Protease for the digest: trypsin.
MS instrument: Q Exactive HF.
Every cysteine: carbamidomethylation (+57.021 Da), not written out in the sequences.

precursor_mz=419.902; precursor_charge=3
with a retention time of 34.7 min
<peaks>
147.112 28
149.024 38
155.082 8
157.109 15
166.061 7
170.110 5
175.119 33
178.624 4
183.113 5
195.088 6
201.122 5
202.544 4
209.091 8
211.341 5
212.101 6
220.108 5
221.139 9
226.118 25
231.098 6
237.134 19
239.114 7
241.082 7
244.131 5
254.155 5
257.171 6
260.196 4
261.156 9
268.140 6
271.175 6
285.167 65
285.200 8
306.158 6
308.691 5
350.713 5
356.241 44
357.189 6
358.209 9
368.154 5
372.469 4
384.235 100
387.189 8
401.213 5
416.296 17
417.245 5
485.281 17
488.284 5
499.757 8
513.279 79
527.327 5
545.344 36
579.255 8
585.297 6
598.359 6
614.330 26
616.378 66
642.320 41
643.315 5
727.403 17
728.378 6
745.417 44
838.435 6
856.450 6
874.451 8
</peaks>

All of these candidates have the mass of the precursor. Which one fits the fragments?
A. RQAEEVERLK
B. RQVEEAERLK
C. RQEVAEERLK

RQVEEAERLK, listed as B. b and y ions with a match: 7 for A, 14 for B and 9 for C.

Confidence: near certain
Interpreted peaks: 384.235 = b3, 513.279 = b4, 616.378 = y5, 285.167 = b2, 745.417 = y6, 356.241 = a3, 642.320 = b5, 545.344 = y4, 147.112 = y1, 727.403 = y6-H2O, 416.296 = y3, 485.281 = a4, 499.757 = b8++, 874.451 = y7, 856.450 = y7-H2O, 598.359 = y5-H2O, 268.140 = b2-NH3, 357.189 = b6++, 257.171 = a2, 308.691 = y5++, 527.327 = y4-H2O, 260.196 = y2